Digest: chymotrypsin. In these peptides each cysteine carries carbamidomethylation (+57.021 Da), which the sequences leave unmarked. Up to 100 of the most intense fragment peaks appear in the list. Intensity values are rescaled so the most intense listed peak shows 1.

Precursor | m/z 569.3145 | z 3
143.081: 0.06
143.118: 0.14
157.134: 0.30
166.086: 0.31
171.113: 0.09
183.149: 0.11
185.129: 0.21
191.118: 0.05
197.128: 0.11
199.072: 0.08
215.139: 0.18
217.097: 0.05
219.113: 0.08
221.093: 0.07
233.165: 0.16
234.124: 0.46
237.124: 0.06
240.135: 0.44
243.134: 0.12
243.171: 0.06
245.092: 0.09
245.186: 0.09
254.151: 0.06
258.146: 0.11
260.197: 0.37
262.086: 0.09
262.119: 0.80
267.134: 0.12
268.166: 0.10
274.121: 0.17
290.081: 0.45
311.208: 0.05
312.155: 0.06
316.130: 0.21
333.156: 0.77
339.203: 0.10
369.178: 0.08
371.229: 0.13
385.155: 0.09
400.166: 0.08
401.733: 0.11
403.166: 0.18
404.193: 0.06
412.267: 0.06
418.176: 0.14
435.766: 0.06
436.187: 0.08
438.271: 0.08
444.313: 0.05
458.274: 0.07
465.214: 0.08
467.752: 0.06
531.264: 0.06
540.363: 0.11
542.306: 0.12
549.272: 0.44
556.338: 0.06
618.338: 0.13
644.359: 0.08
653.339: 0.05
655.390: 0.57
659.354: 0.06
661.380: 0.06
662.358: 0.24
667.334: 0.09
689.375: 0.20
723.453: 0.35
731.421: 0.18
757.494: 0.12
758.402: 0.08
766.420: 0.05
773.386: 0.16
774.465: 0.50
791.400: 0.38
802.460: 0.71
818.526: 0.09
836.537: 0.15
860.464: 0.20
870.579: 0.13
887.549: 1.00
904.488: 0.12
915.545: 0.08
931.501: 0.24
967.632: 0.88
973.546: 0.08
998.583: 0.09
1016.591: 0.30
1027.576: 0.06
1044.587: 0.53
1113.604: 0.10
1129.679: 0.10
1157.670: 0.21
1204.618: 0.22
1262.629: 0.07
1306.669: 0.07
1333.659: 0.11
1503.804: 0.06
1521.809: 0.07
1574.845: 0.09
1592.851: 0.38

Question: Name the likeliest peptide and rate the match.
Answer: {"LAARKDFIEICEKL": 0.99}

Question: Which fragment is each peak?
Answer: 157.134 -> a2 | 185.129 -> b2 | 243.171 -> y2-NH3 | 260.197 -> y2 | 371.229 -> y3-H2O | 385.155 -> internal EIC-H2O | 400.166 -> internal CEK-H2O | 401.733 -> b7 2+ | 403.166 -> internal EIC | 412.267 -> b4 | 418.176 -> internal CEK | 458.274 -> b8 2+ | 531.264 -> y4-H2O | 540.363 -> b5 | 549.272 -> y4 | 655.390 -> b6 | 659.354 -> b11 2+ | 662.358 -> y5 | 773.386 -> y6-H2O | 774.465 -> a7 | 791.400 -> y6 | 802.460 -> b7 | 887.549 -> a8 | 904.488 -> y7 | 915.545 -> b8 | 1016.591 -> a9 | 1044.587 -> b9 | 1129.679 -> a10 | 1157.670 -> b10 | 1503.804 -> y12-H2O | 1521.809 -> y12 | 1574.845 -> b13 | 1592.851 -> y13

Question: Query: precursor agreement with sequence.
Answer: The calculated m/z is 569.3150, so the error is -0.9 ppm.